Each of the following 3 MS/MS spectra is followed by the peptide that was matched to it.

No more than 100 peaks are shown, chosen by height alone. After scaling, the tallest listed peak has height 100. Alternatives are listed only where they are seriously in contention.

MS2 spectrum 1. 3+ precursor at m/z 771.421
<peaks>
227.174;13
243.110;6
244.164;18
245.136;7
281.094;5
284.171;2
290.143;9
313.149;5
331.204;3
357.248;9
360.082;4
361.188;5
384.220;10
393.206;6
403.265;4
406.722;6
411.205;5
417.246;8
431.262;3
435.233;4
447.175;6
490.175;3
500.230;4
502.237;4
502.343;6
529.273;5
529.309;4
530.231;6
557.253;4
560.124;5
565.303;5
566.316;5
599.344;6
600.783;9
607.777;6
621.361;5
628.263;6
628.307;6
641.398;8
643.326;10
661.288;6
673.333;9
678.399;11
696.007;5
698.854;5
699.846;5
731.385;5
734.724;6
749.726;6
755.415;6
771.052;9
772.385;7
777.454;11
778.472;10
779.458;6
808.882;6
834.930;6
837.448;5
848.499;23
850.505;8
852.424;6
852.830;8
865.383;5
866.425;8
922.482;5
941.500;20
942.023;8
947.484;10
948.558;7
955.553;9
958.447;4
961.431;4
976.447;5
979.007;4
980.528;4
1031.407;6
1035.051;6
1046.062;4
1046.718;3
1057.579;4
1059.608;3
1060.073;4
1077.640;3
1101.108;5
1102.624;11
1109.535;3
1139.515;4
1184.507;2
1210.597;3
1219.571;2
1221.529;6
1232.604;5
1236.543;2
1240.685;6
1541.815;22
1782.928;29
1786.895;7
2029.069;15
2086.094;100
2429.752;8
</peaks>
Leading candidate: LIGFVNQMAVHFSQVGNLIPK
How sure: fairly high, 90%
Annotation: 227.174 is b2+, 244.164 is y2+, 357.248 is y3+, 361.188 is internal FVN, 417.246 is internal IGFV, 431.262 is b4+, 641.398 is y6+, 755.415 is b7-NH3+, 941.500 is y17++, 955.553 is y9+, 1035.051 is b19++, 1102.624 is y10+, 1782.928 is y16+, 2029.069 is y18+, 2086.094 is y19+

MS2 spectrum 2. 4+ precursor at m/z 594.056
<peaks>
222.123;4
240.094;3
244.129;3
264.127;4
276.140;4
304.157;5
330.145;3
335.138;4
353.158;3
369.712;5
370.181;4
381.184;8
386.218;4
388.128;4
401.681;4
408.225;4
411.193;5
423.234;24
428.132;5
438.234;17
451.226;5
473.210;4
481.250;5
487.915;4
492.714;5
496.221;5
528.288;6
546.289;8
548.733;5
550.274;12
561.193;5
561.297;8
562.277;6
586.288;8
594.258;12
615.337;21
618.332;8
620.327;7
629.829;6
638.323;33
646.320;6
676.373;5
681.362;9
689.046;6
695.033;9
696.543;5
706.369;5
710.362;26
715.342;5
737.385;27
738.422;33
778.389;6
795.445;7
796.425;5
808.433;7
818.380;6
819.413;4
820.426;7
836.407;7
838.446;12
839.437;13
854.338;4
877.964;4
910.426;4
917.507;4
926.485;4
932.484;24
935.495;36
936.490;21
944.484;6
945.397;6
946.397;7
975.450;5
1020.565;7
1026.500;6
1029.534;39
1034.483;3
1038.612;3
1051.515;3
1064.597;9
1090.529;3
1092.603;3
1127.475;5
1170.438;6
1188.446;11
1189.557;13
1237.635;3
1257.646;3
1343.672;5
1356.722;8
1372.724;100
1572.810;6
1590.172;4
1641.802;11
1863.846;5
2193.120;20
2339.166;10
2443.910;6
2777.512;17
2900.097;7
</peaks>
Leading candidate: YQMVVHKDPPDKPTVSQFTR
How sure: fairly high, 90%
Annotation: 423.234 is y3+, 438.234 is internal KDPP, 620.327 is y5-H2O+, 629.829 is y11-NH3++, 638.323 is y5+, 737.385 is y6+, 808.433 is y14++, 820.426 is y7-H2O+, 838.446 is y7+, 926.485 is y16++, 935.495 is y8+, 1257.646 is y11-H2O+, 1372.724 is y12+, 2193.120 is y19-NH3+

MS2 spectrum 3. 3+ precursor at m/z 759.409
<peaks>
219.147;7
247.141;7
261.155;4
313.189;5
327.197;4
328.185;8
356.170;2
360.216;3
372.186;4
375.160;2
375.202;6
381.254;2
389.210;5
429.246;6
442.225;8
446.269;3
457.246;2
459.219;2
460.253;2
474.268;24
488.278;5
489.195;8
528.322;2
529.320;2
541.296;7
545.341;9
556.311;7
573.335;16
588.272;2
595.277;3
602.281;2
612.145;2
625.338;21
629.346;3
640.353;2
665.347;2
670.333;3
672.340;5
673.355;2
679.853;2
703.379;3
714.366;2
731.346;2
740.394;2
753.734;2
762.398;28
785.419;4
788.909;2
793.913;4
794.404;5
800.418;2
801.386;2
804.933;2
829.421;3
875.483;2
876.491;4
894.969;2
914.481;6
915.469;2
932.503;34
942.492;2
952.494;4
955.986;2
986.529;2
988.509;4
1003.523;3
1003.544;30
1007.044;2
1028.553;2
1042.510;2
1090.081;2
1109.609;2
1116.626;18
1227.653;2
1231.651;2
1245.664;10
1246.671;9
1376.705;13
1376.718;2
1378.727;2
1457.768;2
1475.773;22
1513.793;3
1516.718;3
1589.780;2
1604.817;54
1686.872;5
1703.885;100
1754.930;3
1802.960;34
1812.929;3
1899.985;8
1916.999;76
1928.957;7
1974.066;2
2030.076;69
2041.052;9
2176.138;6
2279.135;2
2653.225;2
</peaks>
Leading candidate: VFINVVEVMELAGLHHVQGGK
How sure: high, 99%
Annotation: 219.147 is a2+, 247.141 is b2+, 261.155 is y3+, 328.185 is internal VVE, 372.186 is y4-NH3+, 375.202 is internal FIN, 389.210 is y4+, 442.225 is internal NVVE, 457.246 is b4-NH3+, 474.268 is b4+, 488.278 is y5+, 545.341 is a5+, 556.311 is b5-NH3+, 573.335 is b5+, 625.338 is y6+, 679.853 is y13-H2O++, 753.734 is precursor-NH3+++, 762.398 is y7+, 793.913 is y15-H2O++, 794.404 is y15-NH3++, 875.483 is y8+, 894.969 is b16++, 915.469 is y9-NH3+, 932.503 is y9+, 1003.544 is y10+, 1007.044 is y19-NH3++, 1116.626 is y11+, 1227.653 is y12-H2O+, 1245.664 is y12+, 1246.671 is y12+ M+1, 1376.705 is y13+, 1457.768 is y14-H2O+, 1475.773 is y14+, 1604.817 is y15+, 1686.872 is y16-NH3+, 1703.885 is y16+, 1802.960 is y17+, 1899.985 is y18-NH3+, 1916.999 is y18+, 2030.076 is y19+

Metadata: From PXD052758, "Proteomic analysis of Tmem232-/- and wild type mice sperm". Derived from Mus musculus. Proteins were subjected to digestion with trypsin. Instrument = timsTOF Pro. The peak lists were processed by MaxQuant, which moves fragments of known charge to their 1+ m/z.